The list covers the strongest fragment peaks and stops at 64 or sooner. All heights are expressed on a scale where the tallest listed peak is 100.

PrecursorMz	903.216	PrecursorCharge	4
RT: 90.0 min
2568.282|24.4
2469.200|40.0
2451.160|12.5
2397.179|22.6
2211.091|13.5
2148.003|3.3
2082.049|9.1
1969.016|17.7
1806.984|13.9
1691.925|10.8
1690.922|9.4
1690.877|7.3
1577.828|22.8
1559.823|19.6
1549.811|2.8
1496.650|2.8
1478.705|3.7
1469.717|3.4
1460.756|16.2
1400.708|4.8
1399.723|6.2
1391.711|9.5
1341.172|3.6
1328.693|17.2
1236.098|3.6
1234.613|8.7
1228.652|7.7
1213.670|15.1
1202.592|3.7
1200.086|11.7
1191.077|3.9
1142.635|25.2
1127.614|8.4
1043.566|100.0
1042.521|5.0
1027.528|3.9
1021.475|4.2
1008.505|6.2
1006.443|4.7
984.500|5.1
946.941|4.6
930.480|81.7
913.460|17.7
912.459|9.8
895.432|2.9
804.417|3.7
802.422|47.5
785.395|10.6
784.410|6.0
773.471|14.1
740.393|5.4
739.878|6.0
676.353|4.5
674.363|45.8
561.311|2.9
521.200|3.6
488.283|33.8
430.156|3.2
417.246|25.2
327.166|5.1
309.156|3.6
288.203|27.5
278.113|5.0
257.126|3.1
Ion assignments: 257.126 is int QQ; 278.113 is int NY; 288.203 is y2; 309.156 is int PQT-H2O; 327.166 is int PQT; 417.246 is y3; 430.156 is int NEAD; 488.283 is y4; 521.200 is int NYNE; 561.311 is b4; 674.363 is y5; 739.878 is b12²⁺; 773.471 is b6; 784.410 is y6-H2O; 785.395 is y6-NH3; 802.422 is y6; 912.459 is y7-H2O; 913.460 is y7-NH3; 930.480 is y7; 984.500 is b16²⁺; 1008.505 is y17-NH3²⁺; 1043.566 is y8; 1127.614 is b9; 1142.635 is y9; 1213.670 is y10; 1228.652 is b10; 1234.613 is b21²⁺; 1328.693 is y11; 1391.711 is b11; 1399.723 is y12; 1460.756 is b12-H2O; 1559.823 is b13-H2O; 1577.828 is b13; 1690.922 is b14; 1691.925 is b14+i; 2082.049 is b17; 2211.091 is b18; 2397.179 is b20; 2451.160 is b21-NH3
Best match: RKFELVEPQTYSVINYNEADAVLQQWAELR
Confidence in the match: very high
Modifications: none
Formula: C163H249N43O50
Theoretical neutral mass: 3608.8263 Da
Share of listed intensity explained: 79%
Bond coverage: 21 of 29
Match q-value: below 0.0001
Source protein: Gylcosyl hydrolase 115 C-terminal domain-containing protein (SMACR_06373, A0A8S8ZMS3)
Location: 558-587
Taxon: Sordaria macrospora

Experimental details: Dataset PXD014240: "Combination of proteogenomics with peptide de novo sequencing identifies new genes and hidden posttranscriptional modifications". Organism(s): Sordaria macrospora. Sample details: strain: R19027 (wild type); genotype: wild type; genome: PRJNA391581; material: mycelium; time: 7 days; medium: BMM liquid medium; method: trypsin digestion, pH 8. Peptides were generated by digestion with trypsin.